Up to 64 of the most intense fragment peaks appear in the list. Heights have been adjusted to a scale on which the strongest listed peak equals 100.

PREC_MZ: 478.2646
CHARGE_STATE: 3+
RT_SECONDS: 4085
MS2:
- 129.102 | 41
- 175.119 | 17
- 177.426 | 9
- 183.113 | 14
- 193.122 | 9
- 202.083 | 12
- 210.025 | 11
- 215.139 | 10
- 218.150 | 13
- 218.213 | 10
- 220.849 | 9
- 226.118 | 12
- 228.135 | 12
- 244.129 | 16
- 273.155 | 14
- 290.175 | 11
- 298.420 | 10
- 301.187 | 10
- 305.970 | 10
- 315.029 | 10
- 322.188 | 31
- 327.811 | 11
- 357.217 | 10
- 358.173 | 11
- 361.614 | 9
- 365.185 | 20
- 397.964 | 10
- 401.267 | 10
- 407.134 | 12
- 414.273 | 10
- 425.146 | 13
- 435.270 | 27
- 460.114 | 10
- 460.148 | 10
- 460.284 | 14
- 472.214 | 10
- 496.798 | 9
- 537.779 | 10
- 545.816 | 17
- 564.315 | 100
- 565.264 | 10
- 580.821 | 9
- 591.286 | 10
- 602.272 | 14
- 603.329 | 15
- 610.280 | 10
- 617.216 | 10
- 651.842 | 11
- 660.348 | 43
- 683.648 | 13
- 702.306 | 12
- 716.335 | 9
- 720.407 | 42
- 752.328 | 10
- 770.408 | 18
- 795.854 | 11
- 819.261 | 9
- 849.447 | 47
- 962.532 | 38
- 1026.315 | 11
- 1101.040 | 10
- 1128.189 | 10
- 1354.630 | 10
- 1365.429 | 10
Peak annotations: 175.119 = y1 +R | 322.188 = y2 +F | 435.270 = y3 +L | 564.315 = y4 +E | 720.407 = y6 +GV | 849.447 = y7 +E | 962.532 = y8 +I | 545.816 = y9^2 +K | 603.329 = y10^2 +D | 660.348 = y11^2 +N | 228.135 = b2 +LN | 770.408 = b7 | 651.842 = y11-17^2 | 244.129 = DK internal | 358.173 = NDK internal
Candidate: LNDKIEGVELFR, very strong, 99%
Modifications: none | Chemical formula: C64H105N17O20 | Calculated mass: 1431.7722 Da | Explained intensity: 44%

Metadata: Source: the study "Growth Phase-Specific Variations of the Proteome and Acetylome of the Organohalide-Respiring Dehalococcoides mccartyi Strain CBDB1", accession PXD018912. The sample was taken from Dehalococcoides mccartyi CBDB1. Recorded for this sample: strain: CBDB1; material: cells; medium: carbonate-buffered synthetic medium with acetate, hydrogen and 1,2,3-trichlorobenzene. enzyme=trypsin.